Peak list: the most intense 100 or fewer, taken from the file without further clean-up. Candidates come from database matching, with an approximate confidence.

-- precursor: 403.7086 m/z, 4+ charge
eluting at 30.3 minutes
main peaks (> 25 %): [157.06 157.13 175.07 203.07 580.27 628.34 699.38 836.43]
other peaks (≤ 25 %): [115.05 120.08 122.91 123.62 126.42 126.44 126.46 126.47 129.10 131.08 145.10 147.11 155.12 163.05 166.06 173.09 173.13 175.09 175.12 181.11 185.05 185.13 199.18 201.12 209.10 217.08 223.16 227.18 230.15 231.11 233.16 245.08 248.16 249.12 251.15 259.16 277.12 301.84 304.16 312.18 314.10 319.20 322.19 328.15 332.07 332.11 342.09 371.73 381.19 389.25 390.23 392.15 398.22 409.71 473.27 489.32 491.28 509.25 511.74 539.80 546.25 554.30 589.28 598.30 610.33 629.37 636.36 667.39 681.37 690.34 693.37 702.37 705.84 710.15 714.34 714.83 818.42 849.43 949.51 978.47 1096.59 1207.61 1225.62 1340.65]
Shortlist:
* ALSDEFLHAHTAATK	firm
Modified residues: none
Mass error: +0.0 ppm
Cleavages seen: 13 of 14
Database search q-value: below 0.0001
Stretches of unproven order: A1-L2
Peak identities: {"120.08": "Imm-F", "129.10": "y1-H2O", "145.10": "internal-TA-CO", "147.11": "y1", "157.13": "a2", "173.09": "internal-TA", "173.13": "internal-LS-CO", "175.07": "internal-SD-CO", "181.11": "internal-HA-CO", "185.05": "internal-SD-H2O", "185.13": "b2", "201.12": "internal-LS", "203.07": "internal-SD", "209.10": "internal-HA", "217.08": "internal-DE-CO", "223.16": "internal-LH-CO", "230.15": "y2-H2O", "245.08": "internal-DE", "248.16": "y2", "249.12": "internal-EF-CO", "251.15": "internal-LH", "277.12": "internal-EF", "314.10": "internal-SDE-H2O", "319.20": "y3", "322.19": "internal-LHA", "332.11": "internal-SDE", "381.19": "internal-AHTA", "390.23": "y4", "392.15": "internal-DEF", "398.22": "internal-FLH", "409.71": "y8-H2O++", "473.27": "y5-H2O", "491.28": "y5", "539.80": "y10-H2O++", "610.33": "y6-H2O", "628.34": "y6", "681.37": "y7-H2O", "699.38": "y7", "705.84": "y13-NH3++", "714.34": "y13++", "818.42": "y8-H2O", "836.43": "y8", "949.51": "y9", "1096.59": "y10", "1207.61": "y11-H2O", "1225.62": "y11", "1340.65": "y12"}

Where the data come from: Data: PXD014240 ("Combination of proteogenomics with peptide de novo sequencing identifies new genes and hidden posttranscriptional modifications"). Derived from Sordaria macrospora. Conditions of this sample: strain: R19027 (wild type); genotype: wild type; genome: PRJNA391581; material: mycelium; time: 7 days; medium: BMM liquid medium; method: trypsin digestion, pH 8. Protease for the digest: trypsin.